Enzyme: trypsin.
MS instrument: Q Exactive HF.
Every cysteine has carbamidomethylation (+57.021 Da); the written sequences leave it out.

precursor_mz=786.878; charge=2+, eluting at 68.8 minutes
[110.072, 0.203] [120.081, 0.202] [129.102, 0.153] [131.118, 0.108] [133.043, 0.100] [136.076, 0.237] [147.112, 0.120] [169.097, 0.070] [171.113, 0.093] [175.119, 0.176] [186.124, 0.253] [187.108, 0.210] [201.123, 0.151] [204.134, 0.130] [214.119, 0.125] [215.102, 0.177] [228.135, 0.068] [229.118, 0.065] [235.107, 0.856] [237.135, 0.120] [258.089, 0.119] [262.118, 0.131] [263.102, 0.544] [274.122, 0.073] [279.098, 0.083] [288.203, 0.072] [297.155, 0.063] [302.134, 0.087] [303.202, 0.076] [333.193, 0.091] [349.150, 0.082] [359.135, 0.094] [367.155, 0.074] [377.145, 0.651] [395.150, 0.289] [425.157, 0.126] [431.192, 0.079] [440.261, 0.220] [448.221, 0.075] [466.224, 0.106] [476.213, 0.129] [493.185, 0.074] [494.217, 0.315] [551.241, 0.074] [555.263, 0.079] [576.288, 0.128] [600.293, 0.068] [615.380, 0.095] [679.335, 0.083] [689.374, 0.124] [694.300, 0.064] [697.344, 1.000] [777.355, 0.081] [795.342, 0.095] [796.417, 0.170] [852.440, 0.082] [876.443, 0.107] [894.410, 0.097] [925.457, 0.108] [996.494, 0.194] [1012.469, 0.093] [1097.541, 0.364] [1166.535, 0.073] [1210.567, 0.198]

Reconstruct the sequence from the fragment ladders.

Converting the precursor at m/z 786.878 (2+) to neutral mass gives 1571.741 Da.

The y ions, taken from the C-terminus, build up from water plus a proton (19.018):
y1 147.112: +128.094 = K
y2 204.134: +57.022 = G
y3 303.202: +99.068 = V
y4 440.261: +137.059 = H
y5 600.293: +160.032 = C(+57.02)
y6 697.344: +97.051 = P
y7 796.417: +99.073 = V
y8 925.457: +129.040 = E
y9 996.494: +71.037 = A
y10 1097.541: +101.047 = T
The gap from the last y ion to the whole peptide (MH+) is 475.21, which corresponds to an unresolved gap

With a proton (1.007) as the starting point, the b ladder from the N-terminus reads:
b2 263.102: +262.095 = maybe D + F, or M + M; order not shown
b3 377.145: +114.043 = N
b4 476.213: +99.068 = V

From these steps alone: (262.095 Da)NVTAEVPCHVGK.

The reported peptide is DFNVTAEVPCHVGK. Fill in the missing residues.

262.095: DF, 262.095 by calculation
Its calculated mass is 1571.740 Da, and the precursor gives 1571.741.

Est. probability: 0.99
Labelled peaks:
ion	m/z
immonium H	110.072
immonium F	120.081
y(1)-H2O	129.102
immonium C(cam)	133.043
y(1)	147.112
y(2)-H2O	186.124
y(2)-NH3	187.108
int(VT)	201.123
y(2)	204.134
int(NV)	214.119
int(EV)	229.118
a(2)	235.107
int(HV)	237.135
int(PC)	258.089
int(FN)	262.118
b(2)	263.102
int(TAE)	302.134
y(3)	303.202
a(3)	349.150
b(3)-H2O	359.135
b(3)	377.145
int(PCH)	395.150
y(4)	440.261
a(4)	448.221
b(4)	476.213
int(VPCH)	494.217
int(PCHVG)	551.241
y(5)	600.293
y(6)	697.344
y(7)	796.417
y(8)	925.457
y(9)	996.494
y(10)	1097.541